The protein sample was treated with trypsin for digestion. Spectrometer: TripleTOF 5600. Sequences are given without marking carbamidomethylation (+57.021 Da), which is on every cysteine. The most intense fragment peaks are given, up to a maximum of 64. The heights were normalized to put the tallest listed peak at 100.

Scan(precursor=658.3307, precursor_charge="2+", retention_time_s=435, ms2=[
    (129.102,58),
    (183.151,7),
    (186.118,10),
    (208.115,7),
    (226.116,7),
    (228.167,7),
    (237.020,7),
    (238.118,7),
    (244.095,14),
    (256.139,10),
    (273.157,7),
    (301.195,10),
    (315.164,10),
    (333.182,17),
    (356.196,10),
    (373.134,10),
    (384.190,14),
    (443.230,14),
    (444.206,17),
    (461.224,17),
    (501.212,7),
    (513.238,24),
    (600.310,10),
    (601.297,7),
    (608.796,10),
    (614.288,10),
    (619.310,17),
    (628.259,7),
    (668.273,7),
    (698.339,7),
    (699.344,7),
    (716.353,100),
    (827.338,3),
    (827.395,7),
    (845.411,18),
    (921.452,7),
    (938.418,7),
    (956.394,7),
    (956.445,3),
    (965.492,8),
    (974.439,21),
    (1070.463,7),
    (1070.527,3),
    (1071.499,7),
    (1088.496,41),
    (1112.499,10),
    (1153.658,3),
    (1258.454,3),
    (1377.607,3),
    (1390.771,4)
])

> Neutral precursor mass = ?
1314.647 Da, where the mass equals 2 times (m/z − 1.00728).

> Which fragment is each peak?
y3 +EGK (333.182), y6 +SAQ (619.310), y7 +P (716.353), y8 +E (845.411), y9 +E (974.439), y10 +N (1088.496), y11²⁺ +K (608.796), b2 +VK (228.167), b5 +NEE (600.310), y1-H2O (129.102), y3-H2O (315.164), y4-H2O (443.230), y4-NH3 (444.206), y6-H2O (601.297), y7-H2O (698.339), y7-NH3 (699.344), y8-H2O (827.395), y9-H2O (956.445), y10-H2O (1070.463), b7-NH3²⁺ (384.190), b9-H2O (965.492), internal-NE (244.095), internal-PSAQE (513.238)

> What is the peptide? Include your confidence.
{"VKNEEPSAQEGK": "near certain, 99%"}

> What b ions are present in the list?
b2 and b5.

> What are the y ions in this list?
y3, y6, y7, y8, y9, y10 and y11.

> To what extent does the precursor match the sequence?
Calculated m/z: 658.3281; error: +4.0 ppm.